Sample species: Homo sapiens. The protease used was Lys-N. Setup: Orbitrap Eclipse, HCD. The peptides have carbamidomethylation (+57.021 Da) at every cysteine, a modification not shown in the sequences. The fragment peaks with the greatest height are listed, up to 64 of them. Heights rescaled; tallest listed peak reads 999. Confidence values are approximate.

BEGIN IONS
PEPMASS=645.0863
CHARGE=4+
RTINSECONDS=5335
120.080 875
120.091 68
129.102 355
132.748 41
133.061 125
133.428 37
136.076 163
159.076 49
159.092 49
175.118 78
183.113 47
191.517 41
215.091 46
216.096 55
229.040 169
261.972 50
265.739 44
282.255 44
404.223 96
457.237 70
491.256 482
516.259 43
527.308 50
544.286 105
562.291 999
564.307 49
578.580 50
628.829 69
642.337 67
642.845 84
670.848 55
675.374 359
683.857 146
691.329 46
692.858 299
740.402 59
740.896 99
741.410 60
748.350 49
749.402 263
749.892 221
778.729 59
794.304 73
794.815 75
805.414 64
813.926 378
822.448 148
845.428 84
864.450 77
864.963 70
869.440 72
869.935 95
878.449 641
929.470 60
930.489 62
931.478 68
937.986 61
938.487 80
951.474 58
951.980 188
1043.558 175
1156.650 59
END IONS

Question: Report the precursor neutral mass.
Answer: M = (m/z − 1.00728) × 4 = 2576.316 Da.

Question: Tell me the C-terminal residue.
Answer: Arginine (R).

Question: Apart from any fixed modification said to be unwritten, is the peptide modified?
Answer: No.

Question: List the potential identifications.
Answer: KNVDTNQDRLVTLEEFLASTQR
Chance of being right: 0.99

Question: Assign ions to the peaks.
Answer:
562.291,y(5)
120.080,F immonium
878.449,b(15)^2+
491.256,y(4)
813.926,b(14)^2+
675.374,y(6)
692.858,b(12)^2+
749.402,b(13)^2+
951.980,b(16)^2+
822.448,y(7)
683.857,b(12)-H2O^2+
544.286,y(5)-H2O
740.896,b(13)-NH3^2+
404.223,y(3)
869.935,b(15)-NH3^2+
175.118,y(1)
869.440,b(15)-H2O^2+
457.237,b(4)
642.337,b(11)^2+
805.414,y(7)-NH3
740.402,b(13)-H2O^2+
951.474,y(8)
216.096,internal TN
159.076,internal AS